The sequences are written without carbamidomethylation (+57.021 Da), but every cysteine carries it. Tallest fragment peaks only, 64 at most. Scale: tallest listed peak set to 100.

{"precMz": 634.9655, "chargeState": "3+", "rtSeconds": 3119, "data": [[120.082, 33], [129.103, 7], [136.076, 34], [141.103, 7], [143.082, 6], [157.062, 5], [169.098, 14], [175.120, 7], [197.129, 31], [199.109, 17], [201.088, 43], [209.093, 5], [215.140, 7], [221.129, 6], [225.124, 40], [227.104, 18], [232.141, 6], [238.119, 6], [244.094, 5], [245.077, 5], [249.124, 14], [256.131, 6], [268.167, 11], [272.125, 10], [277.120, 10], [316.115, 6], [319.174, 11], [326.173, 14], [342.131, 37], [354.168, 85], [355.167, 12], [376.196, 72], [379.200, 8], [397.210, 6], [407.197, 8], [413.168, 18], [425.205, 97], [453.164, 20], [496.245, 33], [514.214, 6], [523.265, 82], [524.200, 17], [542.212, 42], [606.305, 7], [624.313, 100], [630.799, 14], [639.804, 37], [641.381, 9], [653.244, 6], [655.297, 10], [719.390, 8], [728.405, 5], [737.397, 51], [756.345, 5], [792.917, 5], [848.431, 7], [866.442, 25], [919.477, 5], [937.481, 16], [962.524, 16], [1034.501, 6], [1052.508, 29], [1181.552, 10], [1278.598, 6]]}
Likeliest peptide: [Gln->pyro-Glu]-QLEAAEPEDAELTFGSGR
Probability correct: 99%
Modifications: cyclisation to pyroglutamate on the N-terminus | Formula: C81H123N21O32 | Mass error: +5.4 ppm | Intensity explained: 83% | Bonds covered: 16 of 17 | Stretches of unproven order: Q1-L2
Explained peaks: {"175.120": "y1 +R", "232.141": "y2 +G", "319.174": "y3 +S", "376.196": "y4 +G", "523.265": "y5 +F", "624.313": "y6 +T", "737.397": "y7 +L", "866.442": "y8 +E", "937.481": "y9 +A", "1052.508": "y10 +D", "1181.552": "y11 +E", "1278.598": "y12 +P", "639.804": "y12++", "225.124": "b2 +[Gln->pyro-Glu]-QL", "354.168": "b3 +E", "425.205": "b4 +A", "496.245": "b5 +A", "606.305": "y6-H2O", "719.390": "y7-H2O", "848.431": "y8-H2O", "1034.501": "y10-H2O", "630.799": "y12-H2O++", "407.197": "b4-H2O", "197.129": "a2", "326.173": "a3", "397.210": "a4", "143.082": "AA internal", "199.109": "EP-CO internal", "201.088": "EA internal", "209.093": "EP-H2O internal", "215.140": "LT internal", "221.129": "TF-CO internal", "227.104": "EP internal", "245.077": "ED internal", "249.124": "TF internal", "272.125": "EAA internal", "316.115": "EDA internal", "342.131": "PED internal", "413.168": "PEDA internal", "542.212": "PEDAE internal", "655.297": "PEDAEL internal", "120.082": "imm(F)"}

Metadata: Sampled organism(s): Homo sapiens. The proteins underwent trypsin digestion. The technique used to fragment the peptides was HCD.